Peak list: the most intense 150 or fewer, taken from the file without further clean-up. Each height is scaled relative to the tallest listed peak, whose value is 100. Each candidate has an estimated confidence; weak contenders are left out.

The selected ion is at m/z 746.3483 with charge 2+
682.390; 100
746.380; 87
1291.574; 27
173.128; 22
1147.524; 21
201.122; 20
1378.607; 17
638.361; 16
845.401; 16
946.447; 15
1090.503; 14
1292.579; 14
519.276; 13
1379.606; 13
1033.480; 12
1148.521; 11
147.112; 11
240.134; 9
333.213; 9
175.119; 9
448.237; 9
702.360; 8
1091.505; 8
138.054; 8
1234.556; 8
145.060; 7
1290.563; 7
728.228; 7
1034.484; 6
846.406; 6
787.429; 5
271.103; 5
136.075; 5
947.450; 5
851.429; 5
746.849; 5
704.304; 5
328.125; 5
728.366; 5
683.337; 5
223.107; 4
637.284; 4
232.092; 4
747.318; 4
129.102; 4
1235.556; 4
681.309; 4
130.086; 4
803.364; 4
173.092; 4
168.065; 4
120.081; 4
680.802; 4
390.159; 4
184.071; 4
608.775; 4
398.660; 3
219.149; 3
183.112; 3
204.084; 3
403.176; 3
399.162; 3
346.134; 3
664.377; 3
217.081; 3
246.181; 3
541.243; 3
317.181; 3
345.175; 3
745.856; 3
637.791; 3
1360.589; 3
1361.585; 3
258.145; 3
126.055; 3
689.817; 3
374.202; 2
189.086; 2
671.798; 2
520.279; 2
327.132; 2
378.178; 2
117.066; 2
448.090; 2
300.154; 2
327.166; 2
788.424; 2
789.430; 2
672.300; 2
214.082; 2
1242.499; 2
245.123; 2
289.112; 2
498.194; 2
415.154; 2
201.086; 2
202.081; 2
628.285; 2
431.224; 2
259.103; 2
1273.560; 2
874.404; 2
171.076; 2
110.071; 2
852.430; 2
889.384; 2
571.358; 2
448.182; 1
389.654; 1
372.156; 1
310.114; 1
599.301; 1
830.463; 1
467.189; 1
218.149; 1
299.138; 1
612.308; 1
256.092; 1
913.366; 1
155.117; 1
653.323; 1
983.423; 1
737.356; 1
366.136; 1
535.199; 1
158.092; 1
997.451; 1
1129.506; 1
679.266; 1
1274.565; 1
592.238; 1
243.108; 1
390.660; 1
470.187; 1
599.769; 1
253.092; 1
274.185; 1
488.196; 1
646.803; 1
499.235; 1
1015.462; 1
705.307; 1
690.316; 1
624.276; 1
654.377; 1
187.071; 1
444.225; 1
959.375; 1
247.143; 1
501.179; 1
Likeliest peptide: ISGSGGSTYYADSVK
Match confidence: 99%
Calculated mass: 1490.6889 Da; Error: -4.6 ppm; Explained intensity: 48%; Protein's organism: Homo sapiens; Observed mass: 1490.682 Da; Order not fixed by the main ion series: none
Ions assigned:
  117.066 int SG-CO
  129.102 y1-H2O+
  130.086 y1-NH3+
  136.075 immonium Y
  145.060 int SG
  147.112 y1+
  171.076 int ST-H2O
  173.128 a2+
  183.112 b2-H2O+
  184.071 int GSG-H2O
  187.071 int AD
  189.086 int ST
  201.122 b2+
  202.081 int GSG
  214.082 int SGS-H2O
  232.092 int SGS
  240.134 b3-H2O+
  246.181 y2+
  258.145 b3+
  259.103 int GSGG
  289.112 int SGSG
  299.138 int YY-CO
  317.181 a4+
  327.132 int YY
  327.166 b4-H2O+
  333.213 y3+
  345.175 b4+
  448.237 y4+
  519.276 y5+
  520.279 y5+ isotope
  608.775 y12-H2O++
  637.284 y13-H2O++
  637.791 y13-H2O++ isotope
  680.802 y14-H2O++
  681.309 y14-H2O++ isotope
  845.401 y7+
  846.406 y7+ isotope
  946.447 y8+
  947.450 y8+ isotope
  1015.462 y9-H2O+
  1033.480 y9+
  1034.484 y9+ isotope
  1090.503 y10+
  1091.505 y10+ isotope
  1129.506 y11-H2O+
  1147.524 y11+
  1148.521 y11+ isotope
  1234.556 y12+
  1235.556 y12+ isotope
  1273.560 y13-H2O+
  1274.565 y13-H2O+ isotope
  1291.574 y13+
  1292.579 y13+ isotope
  1360.589 y14-H2O+
  1361.585 y14-NH3+
  1378.607 y14+
  1379.606 y14+ isotope

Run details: In terms of species, the sample is from Homo sapiens. Experimental condition: material: serum antibodies; clinical group: pemphigus; extract: desmoglein affinity column unbound fraction; method: LC-MS/MS, Q Exactive Plus. Fragmentation technique: HCD.